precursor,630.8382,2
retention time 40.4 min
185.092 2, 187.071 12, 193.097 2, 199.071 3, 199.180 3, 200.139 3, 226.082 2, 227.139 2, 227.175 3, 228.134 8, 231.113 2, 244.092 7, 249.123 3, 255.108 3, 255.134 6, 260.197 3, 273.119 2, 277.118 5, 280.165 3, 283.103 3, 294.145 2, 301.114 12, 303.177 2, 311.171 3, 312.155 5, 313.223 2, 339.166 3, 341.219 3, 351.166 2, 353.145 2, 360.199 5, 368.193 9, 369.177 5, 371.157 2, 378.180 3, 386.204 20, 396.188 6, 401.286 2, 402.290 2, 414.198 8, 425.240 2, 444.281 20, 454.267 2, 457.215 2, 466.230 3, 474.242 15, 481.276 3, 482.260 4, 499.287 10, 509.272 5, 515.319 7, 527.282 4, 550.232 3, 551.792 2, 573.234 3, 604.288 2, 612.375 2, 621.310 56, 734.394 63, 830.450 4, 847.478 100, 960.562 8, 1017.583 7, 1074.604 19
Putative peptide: GEGGILLFNGQR
Assignment confidence: 99%
Molecular formula: C55H89N17O17; Calculated monoisotopic mass: 1259.6622 Da; Error: -0.3 ppm; Backbone bonds with an ion: 9 of 11; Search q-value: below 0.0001; Source protein: Fumarate reductase (CTHT_0047930, G0SAV6); Organism: Chaetomium thermophilum
Ions assigned:
185.092 2 n/a, 187.071 12 b2+, 193.097 2 n/a, 199.071 3 n/a, 199.180 3 internal IL-CO, 200.139 3 n/a, 226.082 2 b3-H2O+, 227.139 2 n/a, 227.175 3 internal IL, 228.134 8 internal GGI, 231.113 2 n/a, 244.092 7 b3+, 249.123 3 n/a, 255.108 3 n/a, 255.134 6 n/a, 260.197 3 n/a, 273.119 2 a4+, 277.118 5 n/a, 280.165 3 n/a, 283.103 3 b4-H2O+, 294.145 2 n/a, 301.114 12 b4+, 303.177 2 y2+, 311.171 3 n/a, 312.155 5 n/a, 313.223 2 n/a, 339.166 3 n/a, 341.219 3 internal GGIL, 351.166 2 n/a, 353.145 2 n/a, 360.199 5 y3+, 368.193 9 n/a, 369.177 5 n/a, 371.157 2 n/a, 378.180 3 n/a, 386.204 20 a5+, 396.188 6 b5-H2O+, 401.286 2 n/a, 402.290 2 n/a, 414.198 8 b5+, 425.240 2 n/a, 444.281 20 n/a, 454.267 2 n/a, 457.215 2 y4-NH3+, 466.230 3 n/a, 474.242 15 y4+, 481.276 3 n/a, 482.260 4 n/a, 499.287 10 a6+, 509.272 5 b6-H2O+, 515.319 7 n/a, 527.282 4 b6+, 550.232 3 n/a, 551.792 2 n/a, 573.234 3 n/a, 604.288 2 y5-NH3+, 612.375 2 n/a, 621.310 56 y5+, 734.394 63 y6+, 830.450 4 y7-NH3+, 847.478 100 y7+, 960.562 8 y8+, 1017.583 7 y9+, 1074.604 19 y10+

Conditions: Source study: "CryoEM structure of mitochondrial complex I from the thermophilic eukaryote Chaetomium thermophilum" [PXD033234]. The sample was taken from Thermochaetoides thermophila. Conditions of this sample: material: purified mitochondrial complex I. The enzyme used for digestion was trypsin. Fragmentation: HCD; instrument: Orbitrap Fusion Lumos.